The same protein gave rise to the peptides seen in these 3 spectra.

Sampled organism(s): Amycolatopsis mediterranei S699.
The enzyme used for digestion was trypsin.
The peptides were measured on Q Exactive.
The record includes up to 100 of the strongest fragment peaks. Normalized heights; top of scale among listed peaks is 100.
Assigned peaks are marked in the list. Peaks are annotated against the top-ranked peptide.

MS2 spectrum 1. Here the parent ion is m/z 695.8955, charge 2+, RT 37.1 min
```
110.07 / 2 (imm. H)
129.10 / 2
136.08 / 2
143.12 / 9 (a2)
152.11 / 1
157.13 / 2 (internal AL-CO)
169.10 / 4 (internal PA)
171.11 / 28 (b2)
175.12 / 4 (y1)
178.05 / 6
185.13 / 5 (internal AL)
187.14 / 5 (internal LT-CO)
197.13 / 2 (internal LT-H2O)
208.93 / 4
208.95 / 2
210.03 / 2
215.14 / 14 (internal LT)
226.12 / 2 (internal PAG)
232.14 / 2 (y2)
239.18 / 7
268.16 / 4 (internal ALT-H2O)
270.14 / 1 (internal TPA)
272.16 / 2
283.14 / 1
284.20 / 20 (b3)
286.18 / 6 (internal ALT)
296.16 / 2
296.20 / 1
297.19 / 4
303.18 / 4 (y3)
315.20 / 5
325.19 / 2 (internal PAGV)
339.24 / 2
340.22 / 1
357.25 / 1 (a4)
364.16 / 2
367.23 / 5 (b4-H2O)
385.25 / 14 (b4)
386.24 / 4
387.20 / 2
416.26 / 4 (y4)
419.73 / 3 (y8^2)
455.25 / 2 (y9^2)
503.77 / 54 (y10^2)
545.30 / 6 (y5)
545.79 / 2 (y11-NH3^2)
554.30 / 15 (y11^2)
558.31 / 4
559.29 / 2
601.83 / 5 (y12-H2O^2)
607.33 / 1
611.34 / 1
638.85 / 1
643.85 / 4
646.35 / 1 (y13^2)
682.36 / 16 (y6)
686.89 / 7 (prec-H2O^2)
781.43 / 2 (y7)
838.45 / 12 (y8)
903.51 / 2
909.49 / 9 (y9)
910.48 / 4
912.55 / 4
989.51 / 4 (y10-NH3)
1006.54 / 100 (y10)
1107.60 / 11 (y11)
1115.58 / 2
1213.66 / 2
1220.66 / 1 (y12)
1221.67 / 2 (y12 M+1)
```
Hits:
* VALTPAGVHELAGR (0.99)

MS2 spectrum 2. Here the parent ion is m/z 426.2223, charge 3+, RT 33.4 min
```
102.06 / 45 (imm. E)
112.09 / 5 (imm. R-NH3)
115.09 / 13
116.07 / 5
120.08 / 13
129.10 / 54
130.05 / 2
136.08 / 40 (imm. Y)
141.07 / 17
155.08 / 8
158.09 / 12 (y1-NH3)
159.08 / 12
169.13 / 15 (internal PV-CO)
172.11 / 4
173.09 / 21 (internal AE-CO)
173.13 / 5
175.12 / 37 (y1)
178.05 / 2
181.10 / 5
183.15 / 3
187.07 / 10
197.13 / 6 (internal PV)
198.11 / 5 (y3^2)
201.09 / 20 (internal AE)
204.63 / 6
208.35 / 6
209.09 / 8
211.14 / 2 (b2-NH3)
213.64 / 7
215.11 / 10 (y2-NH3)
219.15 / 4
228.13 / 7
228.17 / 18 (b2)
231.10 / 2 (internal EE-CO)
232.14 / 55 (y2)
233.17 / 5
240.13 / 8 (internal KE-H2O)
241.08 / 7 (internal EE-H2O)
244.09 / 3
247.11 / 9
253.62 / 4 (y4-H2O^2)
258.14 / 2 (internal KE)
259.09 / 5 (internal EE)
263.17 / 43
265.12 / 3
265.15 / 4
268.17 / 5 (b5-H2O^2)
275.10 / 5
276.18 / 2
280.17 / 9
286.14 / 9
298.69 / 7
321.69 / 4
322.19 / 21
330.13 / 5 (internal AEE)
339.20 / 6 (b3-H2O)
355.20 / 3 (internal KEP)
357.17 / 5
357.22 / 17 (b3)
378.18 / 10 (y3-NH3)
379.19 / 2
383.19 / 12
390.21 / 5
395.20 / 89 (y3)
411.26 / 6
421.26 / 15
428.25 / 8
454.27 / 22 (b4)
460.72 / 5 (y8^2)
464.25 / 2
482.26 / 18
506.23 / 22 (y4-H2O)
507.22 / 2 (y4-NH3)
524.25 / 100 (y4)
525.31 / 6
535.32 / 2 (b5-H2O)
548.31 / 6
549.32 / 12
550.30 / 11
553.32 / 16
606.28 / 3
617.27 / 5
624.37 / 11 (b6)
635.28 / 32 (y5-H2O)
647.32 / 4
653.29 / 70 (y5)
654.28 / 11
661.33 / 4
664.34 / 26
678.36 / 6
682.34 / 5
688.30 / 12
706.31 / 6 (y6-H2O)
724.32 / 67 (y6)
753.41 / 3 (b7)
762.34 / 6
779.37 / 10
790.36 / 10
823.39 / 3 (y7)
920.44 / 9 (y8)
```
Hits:
* VKEPVAEEYGR (0.98)

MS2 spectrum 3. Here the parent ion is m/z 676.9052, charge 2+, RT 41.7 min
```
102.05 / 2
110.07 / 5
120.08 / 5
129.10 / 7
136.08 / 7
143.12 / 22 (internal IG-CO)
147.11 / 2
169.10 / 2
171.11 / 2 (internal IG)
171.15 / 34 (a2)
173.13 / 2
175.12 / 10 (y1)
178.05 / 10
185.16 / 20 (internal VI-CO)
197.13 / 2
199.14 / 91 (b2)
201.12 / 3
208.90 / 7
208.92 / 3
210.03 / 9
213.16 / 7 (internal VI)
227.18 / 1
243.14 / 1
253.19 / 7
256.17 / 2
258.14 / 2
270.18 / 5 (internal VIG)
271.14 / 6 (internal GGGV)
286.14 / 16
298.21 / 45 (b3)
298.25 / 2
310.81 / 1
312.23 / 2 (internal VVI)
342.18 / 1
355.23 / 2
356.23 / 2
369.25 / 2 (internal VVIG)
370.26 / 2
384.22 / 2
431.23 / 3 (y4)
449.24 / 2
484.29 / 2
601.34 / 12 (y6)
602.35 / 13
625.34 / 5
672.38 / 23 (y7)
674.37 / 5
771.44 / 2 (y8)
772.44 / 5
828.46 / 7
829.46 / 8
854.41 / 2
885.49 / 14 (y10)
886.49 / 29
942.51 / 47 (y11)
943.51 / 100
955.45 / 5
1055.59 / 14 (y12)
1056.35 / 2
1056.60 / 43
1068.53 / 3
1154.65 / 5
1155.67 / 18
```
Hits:
* VVVIGGGVAGLNAAR (0.99)

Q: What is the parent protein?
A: Alanine dehydrogenase (RAM_40805, A0A9R0P5D0).

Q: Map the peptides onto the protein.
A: VALTPAGVHELAGR (16-29), VKEPVAEEYGR (74-84), VVVIGGGVAGLNAAR (171-185).

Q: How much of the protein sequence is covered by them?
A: That is 40 of 371 residues, so 11%.